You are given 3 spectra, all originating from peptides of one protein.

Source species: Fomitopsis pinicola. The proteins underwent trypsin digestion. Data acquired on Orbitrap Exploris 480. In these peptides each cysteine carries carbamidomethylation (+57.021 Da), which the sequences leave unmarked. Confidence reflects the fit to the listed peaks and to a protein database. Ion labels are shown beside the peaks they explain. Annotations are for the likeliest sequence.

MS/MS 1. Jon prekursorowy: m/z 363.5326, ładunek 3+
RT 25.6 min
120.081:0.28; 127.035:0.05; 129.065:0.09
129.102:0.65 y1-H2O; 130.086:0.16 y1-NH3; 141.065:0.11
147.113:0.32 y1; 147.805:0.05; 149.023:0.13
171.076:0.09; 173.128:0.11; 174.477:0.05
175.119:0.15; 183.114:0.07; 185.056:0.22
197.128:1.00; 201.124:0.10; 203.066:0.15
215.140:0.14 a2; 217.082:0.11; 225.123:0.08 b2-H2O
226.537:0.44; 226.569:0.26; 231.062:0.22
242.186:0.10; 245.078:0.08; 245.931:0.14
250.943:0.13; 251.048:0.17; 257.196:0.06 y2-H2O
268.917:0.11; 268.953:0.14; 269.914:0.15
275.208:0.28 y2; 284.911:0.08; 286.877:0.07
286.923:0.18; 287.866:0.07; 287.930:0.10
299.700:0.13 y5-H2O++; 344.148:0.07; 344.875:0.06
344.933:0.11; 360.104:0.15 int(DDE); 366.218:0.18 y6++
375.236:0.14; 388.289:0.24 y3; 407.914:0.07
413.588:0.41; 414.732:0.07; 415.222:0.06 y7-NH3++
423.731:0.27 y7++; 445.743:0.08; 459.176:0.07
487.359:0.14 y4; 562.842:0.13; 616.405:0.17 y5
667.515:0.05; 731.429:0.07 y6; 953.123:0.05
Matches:
1) ELDDEVLKK [0.99]

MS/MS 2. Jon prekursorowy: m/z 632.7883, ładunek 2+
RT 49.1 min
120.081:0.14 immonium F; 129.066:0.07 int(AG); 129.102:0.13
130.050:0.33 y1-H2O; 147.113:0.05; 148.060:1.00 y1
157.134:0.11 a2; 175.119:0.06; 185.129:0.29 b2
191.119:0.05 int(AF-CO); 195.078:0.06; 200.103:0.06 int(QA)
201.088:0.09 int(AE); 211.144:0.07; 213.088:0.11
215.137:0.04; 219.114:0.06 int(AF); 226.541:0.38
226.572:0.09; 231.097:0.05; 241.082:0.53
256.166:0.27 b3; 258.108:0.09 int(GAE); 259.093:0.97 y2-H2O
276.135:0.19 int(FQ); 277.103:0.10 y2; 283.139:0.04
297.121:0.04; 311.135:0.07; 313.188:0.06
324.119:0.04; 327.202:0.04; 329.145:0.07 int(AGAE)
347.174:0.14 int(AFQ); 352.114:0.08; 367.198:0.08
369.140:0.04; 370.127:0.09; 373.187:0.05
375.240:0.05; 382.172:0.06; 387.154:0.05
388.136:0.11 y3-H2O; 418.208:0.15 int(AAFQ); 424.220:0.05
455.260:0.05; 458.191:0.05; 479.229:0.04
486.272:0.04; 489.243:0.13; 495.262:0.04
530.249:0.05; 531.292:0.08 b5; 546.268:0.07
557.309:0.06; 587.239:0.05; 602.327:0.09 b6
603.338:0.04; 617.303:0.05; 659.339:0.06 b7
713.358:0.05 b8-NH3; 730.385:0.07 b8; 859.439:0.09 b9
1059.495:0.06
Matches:
1) IAAFQAGAEEEE [0.99]

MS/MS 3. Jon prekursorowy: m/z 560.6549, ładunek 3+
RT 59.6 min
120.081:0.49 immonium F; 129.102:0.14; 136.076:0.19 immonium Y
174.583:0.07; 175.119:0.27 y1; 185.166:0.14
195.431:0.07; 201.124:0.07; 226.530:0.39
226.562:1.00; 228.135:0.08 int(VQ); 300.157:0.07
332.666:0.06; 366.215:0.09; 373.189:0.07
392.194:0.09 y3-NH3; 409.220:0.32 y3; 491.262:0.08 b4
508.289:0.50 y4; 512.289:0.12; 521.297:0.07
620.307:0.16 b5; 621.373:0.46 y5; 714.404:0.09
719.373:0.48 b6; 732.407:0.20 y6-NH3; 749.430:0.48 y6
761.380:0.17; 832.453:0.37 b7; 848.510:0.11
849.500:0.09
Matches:
1) FTNKEVIVQIVYAR [0.99]

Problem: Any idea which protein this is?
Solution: Large ribosomal subunit protein uL18 C-terminal eukaryotes domain-containing protein (FOMPIDRAFT_1022326, S8EHU1, Fomitopsis schrenkii).

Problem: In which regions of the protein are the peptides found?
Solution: FTNKEVIVQIVYAR (55-68), ELDDEVLKK (191-199), IAAFQAGAEEEE (289-300).

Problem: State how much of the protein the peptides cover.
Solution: A total of 35 of 300 residues (12%).